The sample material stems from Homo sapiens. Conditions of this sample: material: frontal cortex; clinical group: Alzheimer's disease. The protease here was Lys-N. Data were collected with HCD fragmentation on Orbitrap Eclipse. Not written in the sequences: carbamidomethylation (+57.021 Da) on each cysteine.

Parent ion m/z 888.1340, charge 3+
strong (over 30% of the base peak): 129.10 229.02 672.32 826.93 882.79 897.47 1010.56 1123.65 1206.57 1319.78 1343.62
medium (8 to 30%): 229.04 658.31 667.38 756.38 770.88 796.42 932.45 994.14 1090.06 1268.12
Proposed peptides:
#1 KDQLQTFSEEHPVLLTEAPLNPR [0.90]
PTMs: none; Formula: C118H188N32O38; Mass error: +1.5 ppm; Share of listed intensity explained: 62%; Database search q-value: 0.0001; Protein match: Alpha-centractin (ACTR1A, P61163); Position in protein: 96-118
Fragment annotation:
- y6, 667.38
- y7, 796.42
- y8, 897.47
- y9, 1010.56
- y10, 1123.65
- y12, 1319.78
- b10, 1206.57
- b11, 1343.62
- b11²⁺, 672.32
- b14²⁺, 826.93